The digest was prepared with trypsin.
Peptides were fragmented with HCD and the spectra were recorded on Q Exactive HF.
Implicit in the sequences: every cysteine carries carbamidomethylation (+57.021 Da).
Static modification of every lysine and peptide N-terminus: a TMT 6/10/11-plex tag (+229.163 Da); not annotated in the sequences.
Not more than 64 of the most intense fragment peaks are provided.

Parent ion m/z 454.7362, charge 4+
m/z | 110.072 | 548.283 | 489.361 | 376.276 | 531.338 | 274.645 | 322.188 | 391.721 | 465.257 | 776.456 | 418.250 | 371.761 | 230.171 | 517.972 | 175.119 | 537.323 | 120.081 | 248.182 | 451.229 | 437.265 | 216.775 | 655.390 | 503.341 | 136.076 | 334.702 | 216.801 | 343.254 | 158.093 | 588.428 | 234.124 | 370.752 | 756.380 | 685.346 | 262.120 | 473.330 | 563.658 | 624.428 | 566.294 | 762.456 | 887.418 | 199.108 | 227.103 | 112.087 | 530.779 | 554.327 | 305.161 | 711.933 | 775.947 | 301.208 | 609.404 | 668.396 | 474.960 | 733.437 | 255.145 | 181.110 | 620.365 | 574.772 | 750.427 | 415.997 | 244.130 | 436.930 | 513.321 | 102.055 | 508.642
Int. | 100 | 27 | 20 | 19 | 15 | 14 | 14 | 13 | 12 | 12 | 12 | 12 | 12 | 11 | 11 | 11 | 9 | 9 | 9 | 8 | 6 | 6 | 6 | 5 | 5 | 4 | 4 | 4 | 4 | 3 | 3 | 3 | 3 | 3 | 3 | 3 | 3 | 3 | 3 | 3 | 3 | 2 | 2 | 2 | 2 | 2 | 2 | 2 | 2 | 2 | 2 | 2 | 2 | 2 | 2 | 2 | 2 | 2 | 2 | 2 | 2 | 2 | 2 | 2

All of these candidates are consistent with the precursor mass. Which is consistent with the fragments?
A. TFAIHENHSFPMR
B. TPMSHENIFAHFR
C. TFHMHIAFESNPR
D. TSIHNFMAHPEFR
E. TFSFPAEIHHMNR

The answer is TSIHNFMAHPEFR, option D. Tally of matched b and y ions: 1 for A, 2 for B, 1 for C, 17 for D and 1 for E.

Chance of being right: 0.99
Peak assignments: imm(E) = 102.06, imm(H) = 110.07, imm(R-NH3) = 112.09, imm(F) = 120.08, y1-NH3 = 158.09, y1 = 175.12, internal-PE-CO = 199.11, internal-PE = 227.10, intact tag = 230.17, internal-NF-CO = 234.12, internal-NF = 262.12, y4++ = 274.65, y2-NH3 = 305.16, y2 = 322.19, b4++ = 334.70, b5++ = 391.72, b2 = 418.25, y3 = 451.23, b6++ = 465.26, a3 = 503.34, b3-H2O = 513.32, b7++ = 530.78, b3 = 531.34, y4 = 548.28, b8++ = 566.29, y9++ = 574.77, b4 = 668.40, y5 = 685.35, y6 = 756.38, y7 = 887.42